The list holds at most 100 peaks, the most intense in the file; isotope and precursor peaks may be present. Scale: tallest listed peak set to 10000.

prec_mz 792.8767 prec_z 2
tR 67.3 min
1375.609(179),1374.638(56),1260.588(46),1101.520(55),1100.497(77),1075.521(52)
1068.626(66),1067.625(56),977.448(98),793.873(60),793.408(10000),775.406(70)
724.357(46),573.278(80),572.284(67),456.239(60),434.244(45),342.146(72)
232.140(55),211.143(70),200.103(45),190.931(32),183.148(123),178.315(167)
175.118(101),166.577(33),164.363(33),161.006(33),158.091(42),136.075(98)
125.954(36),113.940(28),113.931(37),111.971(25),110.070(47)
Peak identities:
mz,ion
183.148,a2
175.118,y1
211.143,b2
572.284,y5
1374.638,y12
232.140,y2
1075.521,y10
158.091,y1-NH3
Best hit: PLAC(+125.05)VDAAFPQDGR
Posterior probability: 60%
Observed mass: 1583.739 Da

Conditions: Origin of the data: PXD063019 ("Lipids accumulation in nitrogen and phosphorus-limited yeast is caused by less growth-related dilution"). Organisms in this study: Yarrowia lipolytica and Rhodotorula toruloides. The sample: strain: IFO0880; material: cells; method: label-free data-dependent acquisition, Orbitrap Fusion Lumos. The proteins were cleaved with trypsin. Ion dissociation was performed by HCD.